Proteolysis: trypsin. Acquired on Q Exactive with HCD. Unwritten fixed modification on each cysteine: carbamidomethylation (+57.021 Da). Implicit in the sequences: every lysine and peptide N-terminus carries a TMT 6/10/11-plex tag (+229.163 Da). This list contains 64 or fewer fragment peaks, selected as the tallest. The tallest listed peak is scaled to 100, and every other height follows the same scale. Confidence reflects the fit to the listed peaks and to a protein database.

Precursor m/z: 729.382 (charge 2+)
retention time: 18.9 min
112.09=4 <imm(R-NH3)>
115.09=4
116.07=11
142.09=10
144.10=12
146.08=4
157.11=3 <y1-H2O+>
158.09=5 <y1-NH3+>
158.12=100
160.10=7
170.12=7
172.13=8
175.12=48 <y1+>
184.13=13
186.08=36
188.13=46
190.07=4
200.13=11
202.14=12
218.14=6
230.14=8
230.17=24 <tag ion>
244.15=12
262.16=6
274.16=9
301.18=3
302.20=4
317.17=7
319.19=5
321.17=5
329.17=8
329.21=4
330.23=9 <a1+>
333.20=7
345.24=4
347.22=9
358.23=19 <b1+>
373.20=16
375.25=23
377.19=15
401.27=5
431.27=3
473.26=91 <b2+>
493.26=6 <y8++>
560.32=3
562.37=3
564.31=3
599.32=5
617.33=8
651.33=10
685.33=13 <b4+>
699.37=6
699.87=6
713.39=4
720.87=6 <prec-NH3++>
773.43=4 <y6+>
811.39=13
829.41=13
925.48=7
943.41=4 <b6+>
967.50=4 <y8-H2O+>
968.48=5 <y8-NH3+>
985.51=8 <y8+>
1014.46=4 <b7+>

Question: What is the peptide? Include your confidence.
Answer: QDPDEEALRR
Est. probability: 99%

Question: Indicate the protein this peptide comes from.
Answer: LIM domain-binding protein 3 (Ldb3, Q9JKS4), residues 285 to 294.

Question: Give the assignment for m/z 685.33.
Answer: The ion at m/z 685.33 is b4+, corresponding to the first 4 residues (QDPD), charge 1+.